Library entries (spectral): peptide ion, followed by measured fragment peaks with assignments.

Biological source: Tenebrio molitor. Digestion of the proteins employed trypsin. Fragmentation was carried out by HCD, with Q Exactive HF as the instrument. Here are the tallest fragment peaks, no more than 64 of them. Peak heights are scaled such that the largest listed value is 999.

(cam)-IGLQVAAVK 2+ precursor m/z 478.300
110.071  46
120.081  575
129.102  326 = y1-H2O
130.086  99 = y1-NH3
136.076  512
143.118  999 = a1
144.066  70
147.113  198 = y1
157.133  45
167.081  89
169.097  68
175.119  207
183.113  123
189.087  110
192.102  63
193.097  616
199.071  118
200.139  86 = a2
200.631  210
217.081  59
221.092  247
228.134  230 = b2
233.164  405
235.108  47
242.095  49
242.150  74 = internal VAA
246.181  96 = y2
261.159  147
299.171  62 = internal GLQ
303.177  412
306.143  66
313.702  127
317.218  78 = y3
333.215  87
341.218  51 = b3
353.698  108
375.167  77
388.255  101 = y4
404.250  68
416.261  206
452.225  67
469.275  76 = b4
474.234  68
487.323  77 = y5
529.345  110
540.315  71
551.322  114 = b5-NH3
567.249  59
581.267  158
598.357  47 = y6-NH3
615.384  113 = y6
626.399  575
638.350  380
639.376  75 = b6
682.276  102
694.351  283
728.466  87 = y7
737.417  248
740.443  101
785.487  338 = y8
797.479  52
811.370  77
841.420  150
852.453  60
Confidence: highly likely

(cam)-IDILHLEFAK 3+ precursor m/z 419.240
110.072  344 = imm(H)
120.081  509 = imm(F)
129.102  320 = y1-H2O
130.086  187 = y1-NH3
136.062  993
136.075  212
143.118  999 = a1
147.113  251 = y1
149.023  176
155.118  51
157.097  93
157.133  49
173.056  67
175.119  276
183.113  66 = y3^2+
185.128  81
185.164  69
199.180  177 = internal IL-CO
200.140  211 = y2-H2O
201.124  340 = y2-NH3
205.100  54
213.123  119
214.641  91
217.135  53
218.150  82 = y2
223.155  60 = internal LH-CO
227.176  105 = internal IL
229.119  126 = internal DI
241.118  66
243.087  92
243.134  50 = internal LE
245.127  49
251.150  132 = internal LH
272.170  69
285.097  103
286.139  79 = b2
302.552  96
315.107  117
364.235  75 = internal ILH
365.221  109 = y3
372.706  246 = y6^2+
401.226  53
401.988  77
402.229  86
429.247  108 = y7^2+
448.994  60
458.771  113
476.249  55 = y4-H2O
479.262  79 = internal DILH
481.954  83
493.021  187
494.262  126 = y4
510.024  70
515.314  235
518.307  66
543.300  55 = y9^2+
549.303  113
598.300  69
607.346  278 = y5
721.381  61
744.404  273 = y6
796.426  80
857.490  124 = y7
858.483  59
Confidence: highly likely